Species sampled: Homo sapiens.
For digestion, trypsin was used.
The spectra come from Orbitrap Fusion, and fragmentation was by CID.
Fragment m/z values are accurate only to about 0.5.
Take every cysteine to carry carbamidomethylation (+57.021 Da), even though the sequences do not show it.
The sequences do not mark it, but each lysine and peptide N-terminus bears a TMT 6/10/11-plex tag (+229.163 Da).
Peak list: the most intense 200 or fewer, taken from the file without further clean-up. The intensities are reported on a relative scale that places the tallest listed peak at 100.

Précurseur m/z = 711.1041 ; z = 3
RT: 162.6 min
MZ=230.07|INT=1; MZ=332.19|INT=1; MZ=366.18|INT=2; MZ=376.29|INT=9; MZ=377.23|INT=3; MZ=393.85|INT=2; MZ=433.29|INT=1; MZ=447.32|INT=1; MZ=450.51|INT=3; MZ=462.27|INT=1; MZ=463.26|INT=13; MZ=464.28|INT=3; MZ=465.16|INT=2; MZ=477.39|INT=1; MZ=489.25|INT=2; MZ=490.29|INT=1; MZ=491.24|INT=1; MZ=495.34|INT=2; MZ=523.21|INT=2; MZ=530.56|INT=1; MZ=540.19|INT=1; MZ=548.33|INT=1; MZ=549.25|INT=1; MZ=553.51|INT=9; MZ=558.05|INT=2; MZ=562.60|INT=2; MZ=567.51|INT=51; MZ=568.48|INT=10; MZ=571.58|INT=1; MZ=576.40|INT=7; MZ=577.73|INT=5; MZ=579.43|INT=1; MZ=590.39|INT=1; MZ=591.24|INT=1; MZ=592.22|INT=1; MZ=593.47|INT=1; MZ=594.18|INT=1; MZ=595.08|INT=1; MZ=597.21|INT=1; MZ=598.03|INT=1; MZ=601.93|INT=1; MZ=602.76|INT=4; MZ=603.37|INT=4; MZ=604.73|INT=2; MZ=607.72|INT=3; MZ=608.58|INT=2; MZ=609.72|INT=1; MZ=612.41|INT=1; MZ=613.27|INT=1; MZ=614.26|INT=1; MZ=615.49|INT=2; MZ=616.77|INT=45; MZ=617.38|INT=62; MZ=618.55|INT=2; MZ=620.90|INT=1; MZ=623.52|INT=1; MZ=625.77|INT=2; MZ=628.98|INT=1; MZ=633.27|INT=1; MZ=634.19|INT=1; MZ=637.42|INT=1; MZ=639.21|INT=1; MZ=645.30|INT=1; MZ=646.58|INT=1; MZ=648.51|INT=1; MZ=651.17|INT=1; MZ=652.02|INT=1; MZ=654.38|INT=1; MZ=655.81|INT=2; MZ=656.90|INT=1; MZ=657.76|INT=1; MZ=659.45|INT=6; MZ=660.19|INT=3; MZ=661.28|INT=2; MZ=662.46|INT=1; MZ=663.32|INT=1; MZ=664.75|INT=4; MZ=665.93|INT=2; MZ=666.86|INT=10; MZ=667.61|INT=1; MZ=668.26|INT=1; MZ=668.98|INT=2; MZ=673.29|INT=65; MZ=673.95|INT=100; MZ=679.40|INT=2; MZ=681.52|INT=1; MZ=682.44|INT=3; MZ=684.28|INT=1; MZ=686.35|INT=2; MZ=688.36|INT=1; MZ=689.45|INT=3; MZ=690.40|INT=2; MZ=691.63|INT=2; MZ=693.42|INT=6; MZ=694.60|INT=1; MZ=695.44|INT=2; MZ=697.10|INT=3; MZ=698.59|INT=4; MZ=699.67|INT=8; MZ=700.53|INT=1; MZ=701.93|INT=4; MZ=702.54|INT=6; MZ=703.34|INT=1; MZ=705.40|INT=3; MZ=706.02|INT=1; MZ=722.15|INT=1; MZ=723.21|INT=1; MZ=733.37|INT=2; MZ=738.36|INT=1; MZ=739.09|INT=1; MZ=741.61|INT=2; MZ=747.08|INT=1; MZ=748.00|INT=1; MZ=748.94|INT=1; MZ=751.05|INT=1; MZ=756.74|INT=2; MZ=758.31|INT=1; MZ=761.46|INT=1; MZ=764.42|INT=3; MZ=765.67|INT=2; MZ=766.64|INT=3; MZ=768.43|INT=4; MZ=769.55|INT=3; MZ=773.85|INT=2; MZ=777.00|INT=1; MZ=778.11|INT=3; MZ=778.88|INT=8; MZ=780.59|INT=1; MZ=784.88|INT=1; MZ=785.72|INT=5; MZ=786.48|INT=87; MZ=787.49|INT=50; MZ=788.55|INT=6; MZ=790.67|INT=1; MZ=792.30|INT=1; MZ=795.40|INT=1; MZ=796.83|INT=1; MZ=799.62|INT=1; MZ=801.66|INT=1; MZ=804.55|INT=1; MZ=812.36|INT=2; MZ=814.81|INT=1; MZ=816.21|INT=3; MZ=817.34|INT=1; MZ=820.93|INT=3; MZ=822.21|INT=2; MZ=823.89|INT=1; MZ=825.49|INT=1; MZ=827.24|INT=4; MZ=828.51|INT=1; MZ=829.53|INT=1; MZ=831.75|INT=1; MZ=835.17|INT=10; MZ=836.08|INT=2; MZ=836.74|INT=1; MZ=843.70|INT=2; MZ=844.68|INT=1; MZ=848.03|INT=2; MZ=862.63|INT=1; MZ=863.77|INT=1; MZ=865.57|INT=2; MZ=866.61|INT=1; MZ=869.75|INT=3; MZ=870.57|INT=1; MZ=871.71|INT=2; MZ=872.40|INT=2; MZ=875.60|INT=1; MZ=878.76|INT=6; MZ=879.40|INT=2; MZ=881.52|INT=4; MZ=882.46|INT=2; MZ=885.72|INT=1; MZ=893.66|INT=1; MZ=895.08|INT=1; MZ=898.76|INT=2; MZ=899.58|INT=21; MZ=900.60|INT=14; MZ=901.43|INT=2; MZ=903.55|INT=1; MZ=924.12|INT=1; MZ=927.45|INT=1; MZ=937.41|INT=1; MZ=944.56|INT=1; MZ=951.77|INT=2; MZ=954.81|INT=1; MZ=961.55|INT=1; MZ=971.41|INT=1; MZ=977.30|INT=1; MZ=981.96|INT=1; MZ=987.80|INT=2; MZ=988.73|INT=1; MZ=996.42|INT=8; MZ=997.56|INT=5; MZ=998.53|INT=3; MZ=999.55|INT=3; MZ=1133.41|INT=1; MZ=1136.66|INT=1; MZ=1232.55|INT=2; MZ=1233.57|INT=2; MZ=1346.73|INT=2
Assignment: LGPAAEIDHVIPLISK [99%]
Calculated mass: 2130.2818 Da
Mass error: +4.1 ppm
Bonds covered: 9 of 15
Protein match: Kalirin (KALRN, O60229)
Protein positions: 1039-1054
Organism: Homo sapiens
Neutral mass: 2130.290 Da
Order not shown by the fragments: L1-E6, D8-H9
Peak annotations:
  376.29 y1
  463.26 y2
  464.28 y2 iso1
  567.51 b9^2+
  576.40 y3
  616.77 b10^2+
  625.77 y9^2+
  673.29 b11^2+
  682.44 y10^2+
  689.45 y4
  768.43 b6
  769.55 b6 iso1
  786.48 y5
  787.49 y5 iso1
  835.17 b14^2+
  881.52 b7
  882.46 b7 iso1
  899.58 y6
  900.60 y6 iso1